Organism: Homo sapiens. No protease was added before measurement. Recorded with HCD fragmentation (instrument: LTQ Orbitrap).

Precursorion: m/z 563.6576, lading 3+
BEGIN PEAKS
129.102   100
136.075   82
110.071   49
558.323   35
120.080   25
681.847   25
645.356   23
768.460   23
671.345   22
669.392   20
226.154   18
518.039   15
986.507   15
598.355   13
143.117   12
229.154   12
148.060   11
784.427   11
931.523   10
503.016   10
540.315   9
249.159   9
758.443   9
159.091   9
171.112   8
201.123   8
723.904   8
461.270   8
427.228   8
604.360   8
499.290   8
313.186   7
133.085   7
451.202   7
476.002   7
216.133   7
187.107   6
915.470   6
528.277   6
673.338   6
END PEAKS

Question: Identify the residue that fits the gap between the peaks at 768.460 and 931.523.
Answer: That is a gap of 163.063, so it matches tyrosine (Y) (residue mass 163.063).

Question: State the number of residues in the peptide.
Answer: It contains 15 residues.

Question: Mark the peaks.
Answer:
- y4, 461.270
- y5 +P, 558.323
- y6 +S, 645.356
- y7 +I, 758.443
- b2 +AV, 171.112
- b6, 669.392
- b7 +V, 768.460
- b8 +Y, 931.523
- y2-H2O, 201.123
- y5-H2O, 540.315
- a2, 143.117
- int(SPK), 313.186
- int(SPKN), 427.228
- int(KELQ), 499.290
- imm(Y), 136.075

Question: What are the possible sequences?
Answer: AVKELQVYISPKNTV (99%)
Probably co-isolated: SNRVVDLMAHMASKE/3 at m/z 563.28, with y1 148.060, b6 671.345, b7 784.427, b8 915.470, b9 986.507